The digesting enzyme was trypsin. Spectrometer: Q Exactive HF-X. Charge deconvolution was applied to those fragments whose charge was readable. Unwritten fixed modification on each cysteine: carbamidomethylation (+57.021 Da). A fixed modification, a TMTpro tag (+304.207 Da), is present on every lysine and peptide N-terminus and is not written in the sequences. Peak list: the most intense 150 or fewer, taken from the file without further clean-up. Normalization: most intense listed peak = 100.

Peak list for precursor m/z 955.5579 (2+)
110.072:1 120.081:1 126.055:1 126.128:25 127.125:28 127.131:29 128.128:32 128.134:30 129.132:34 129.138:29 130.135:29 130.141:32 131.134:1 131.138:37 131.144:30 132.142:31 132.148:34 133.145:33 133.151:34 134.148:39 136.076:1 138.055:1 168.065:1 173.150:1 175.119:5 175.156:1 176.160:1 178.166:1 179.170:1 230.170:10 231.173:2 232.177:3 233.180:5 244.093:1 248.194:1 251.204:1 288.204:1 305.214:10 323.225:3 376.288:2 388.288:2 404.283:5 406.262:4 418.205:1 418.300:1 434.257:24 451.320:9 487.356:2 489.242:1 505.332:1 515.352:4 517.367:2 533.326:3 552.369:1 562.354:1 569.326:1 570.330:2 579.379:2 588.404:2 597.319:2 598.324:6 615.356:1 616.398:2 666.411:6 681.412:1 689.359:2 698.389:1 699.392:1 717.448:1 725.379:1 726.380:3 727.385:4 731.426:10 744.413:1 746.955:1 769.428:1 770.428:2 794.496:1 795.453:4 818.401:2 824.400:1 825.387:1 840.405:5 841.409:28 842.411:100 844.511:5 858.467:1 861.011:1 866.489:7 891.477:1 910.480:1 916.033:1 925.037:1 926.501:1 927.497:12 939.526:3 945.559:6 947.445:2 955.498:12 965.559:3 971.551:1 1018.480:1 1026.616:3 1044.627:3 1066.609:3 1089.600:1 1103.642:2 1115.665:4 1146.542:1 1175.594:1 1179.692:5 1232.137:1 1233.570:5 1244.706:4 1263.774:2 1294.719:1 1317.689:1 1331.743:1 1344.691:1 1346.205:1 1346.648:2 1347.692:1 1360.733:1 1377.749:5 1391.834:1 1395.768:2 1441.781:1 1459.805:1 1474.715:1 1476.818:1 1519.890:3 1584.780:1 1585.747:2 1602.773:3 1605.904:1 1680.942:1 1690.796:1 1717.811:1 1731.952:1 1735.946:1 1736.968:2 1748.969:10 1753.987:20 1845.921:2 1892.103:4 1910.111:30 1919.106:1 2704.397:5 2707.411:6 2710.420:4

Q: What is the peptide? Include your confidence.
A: PLTDLTVAESQK (confidence 99%)

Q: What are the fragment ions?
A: [(451.320, "y1"), (579.379, "y2"), (666.411, "y3"), (795.453, "y4"), (866.489, "y5"), (965.559, "y6"), (1066.609, "y7"), (1179.692, "y8"), (1294.719, "y9"), (1395.768, "y10"), (698.389, "y10^2"), (515.352, "b2"), (616.398, "b3"), (731.426, "b4"), (844.511, "b5"), (945.559, "b6"), (1044.627, "b7"), (1115.665, "b8"), (1244.706, "b9"), (1331.743, "b10"), (1459.805, "b11"), (562.354, "y2-NH3"), (1377.749, "y10-H2O"), (1026.616, "b7-H2O"), (1441.781, "b11-H2O"), (487.356, "a2"), (588.404, "a3"), (1910.111, "p"), (305.214, "cleaved tag"), (126.128, "tag reporter"), (127.125, "tag reporter"), (127.131, "tag reporter"), (128.128, "tag reporter"), (128.134, "tag reporter"), (129.132, "tag reporter"), (129.138, "tag reporter"), (130.135, "tag reporter"), (130.141, "tag reporter"), (131.134, "tag reporter"), (131.138, "tag reporter"), (131.144, "tag reporter"), (132.142, "tag reporter"), (132.148, "tag reporter"), (133.145, "tag reporter"), (133.151, "tag reporter"), (134.148, "tag reporter")]

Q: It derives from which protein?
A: Titin (TTN, A0A9F5I8Y1), residues 2604 to 2615.